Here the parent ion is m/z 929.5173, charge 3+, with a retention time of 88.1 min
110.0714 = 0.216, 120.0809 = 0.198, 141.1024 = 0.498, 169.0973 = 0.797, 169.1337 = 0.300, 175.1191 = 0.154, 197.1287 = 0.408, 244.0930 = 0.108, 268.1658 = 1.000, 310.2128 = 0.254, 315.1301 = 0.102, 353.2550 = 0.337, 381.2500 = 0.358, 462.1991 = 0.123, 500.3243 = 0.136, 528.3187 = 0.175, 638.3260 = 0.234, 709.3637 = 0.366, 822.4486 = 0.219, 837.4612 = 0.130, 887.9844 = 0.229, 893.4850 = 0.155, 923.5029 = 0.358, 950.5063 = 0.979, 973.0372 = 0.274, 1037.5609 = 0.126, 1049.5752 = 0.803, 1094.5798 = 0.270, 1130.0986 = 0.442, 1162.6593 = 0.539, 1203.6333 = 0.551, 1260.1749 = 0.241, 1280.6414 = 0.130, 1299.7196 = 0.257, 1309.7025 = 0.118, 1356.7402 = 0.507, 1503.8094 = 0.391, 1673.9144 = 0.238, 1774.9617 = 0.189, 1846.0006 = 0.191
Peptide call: APVIFANEVATGLFGHLVGAIAGGSVYR
Confidence: fairly high, 90%
Elemental formula: C129H200N34O35 | Theoretical neutral mass: 2785.4915 Da | Share of listed intensity explained: 99% | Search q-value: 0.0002 | Precursor neutral mass: 2785.530 Da
Peak labels: y1 (175.1191) | y6 (638.3260) | y7 (709.3637) | y8 (822.4486) | y9 (893.4850) | y10 (950.5063) | y11 (1049.5752) | y12 (1162.6593) | y13 (1299.7196) | y14 (1356.7402) | y15 (1503.8094) | y17 (1673.9144) | y17 2+ (837.4612) | y18 (1774.9617) | y18 2+ (887.9844) | y19 (1846.0006) | y19 2+ (923.5029) | y20 2+ (973.0372) | y21 2+ (1037.5609) | y22 2+ (1094.5798) | y23 2+ (1130.0986) | y24 2+ (1203.6333) | y25 2+ (1260.1749) | y26 2+ (1309.7025) | b2 (169.0973) | b3 (268.1658) | b4 (381.2500) | b5 (528.3187) | a2 (141.1024) | a4 (353.2550) | a5 (500.3243) | int. PV-CO (169.1337) | int. PV (197.1287) | int. NE (244.0930) | int. PVI (310.2128) | int. ANE (315.1301) | int. FANE (462.1991) | imm H (110.0714) | imm F (120.0809)

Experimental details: The sample was digested using trypsin. Acquired with HCD fragmentation.